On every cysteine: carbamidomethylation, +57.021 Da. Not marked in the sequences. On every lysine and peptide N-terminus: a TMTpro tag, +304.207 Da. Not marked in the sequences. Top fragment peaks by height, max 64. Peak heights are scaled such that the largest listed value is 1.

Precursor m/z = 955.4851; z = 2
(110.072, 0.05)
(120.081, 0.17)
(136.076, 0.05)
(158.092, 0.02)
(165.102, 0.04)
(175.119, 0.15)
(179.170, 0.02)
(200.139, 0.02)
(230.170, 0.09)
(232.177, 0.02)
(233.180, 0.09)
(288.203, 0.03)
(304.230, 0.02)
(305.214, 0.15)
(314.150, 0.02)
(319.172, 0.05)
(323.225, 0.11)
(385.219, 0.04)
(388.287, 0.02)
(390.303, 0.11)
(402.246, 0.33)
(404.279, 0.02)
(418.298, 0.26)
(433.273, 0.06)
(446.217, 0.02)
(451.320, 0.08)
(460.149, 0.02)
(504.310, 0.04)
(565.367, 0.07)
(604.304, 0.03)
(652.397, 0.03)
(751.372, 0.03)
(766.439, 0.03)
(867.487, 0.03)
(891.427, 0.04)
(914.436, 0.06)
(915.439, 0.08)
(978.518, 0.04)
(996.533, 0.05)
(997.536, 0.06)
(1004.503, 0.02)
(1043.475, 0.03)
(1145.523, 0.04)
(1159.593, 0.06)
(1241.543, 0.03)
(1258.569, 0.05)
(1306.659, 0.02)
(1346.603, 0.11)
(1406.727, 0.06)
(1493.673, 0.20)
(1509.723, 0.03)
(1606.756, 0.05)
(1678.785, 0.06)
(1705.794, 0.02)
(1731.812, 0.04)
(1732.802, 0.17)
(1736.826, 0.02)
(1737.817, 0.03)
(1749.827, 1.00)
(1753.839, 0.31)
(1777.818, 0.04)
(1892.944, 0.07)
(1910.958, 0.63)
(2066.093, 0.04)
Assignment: LFSNTEYFSDNIR 99%
Monoisotopic mass: 1908.9542 Da | Intensity explained: 33% | Cleavages seen: 11 of 12 | Source protein: Versican core protein (LOC103057662, A0A9F5IU45) | Location: 1446-1458 | Species: Python bivittatus | Observed mass: 1908.956 Da | Order not fixed by the main ion series: S9-D10
Annotation: 175.119 is y1, 288.203 is y2, 402.246 is y3, 604.304 is y5, 751.372 is y6, 914.436 is y7, 1043.475 is y8, 1258.569 is y10, 418.298 is b1, 565.367 is b2, 652.397 is b3, 766.439 is b4, 867.487 is b5, 996.533 is b6, 1159.593 is b7, 1306.659 is b8, 158.092 is y1-NH3, 385.219 is y3-NH3, 1241.543 is y10-NH3, 978.518 is b6-H2O, 390.303 is a1, 120.081 is imm(F), 136.076 is imm(Y), 305.214 is whole tag, 997.536 is b6 isotope

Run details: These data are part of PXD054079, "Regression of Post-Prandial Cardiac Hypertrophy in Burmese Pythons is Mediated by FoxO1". The sample material stems from Python bivittatus. Recorded for this sample: material: heart ventricle tissue; mixed: pooled feeding timepoints (TMT multiplex). The sample was digested using trypsin. Instrument = Q Exactive HF-X. Note that fragments of known charge are reported as if singly charged.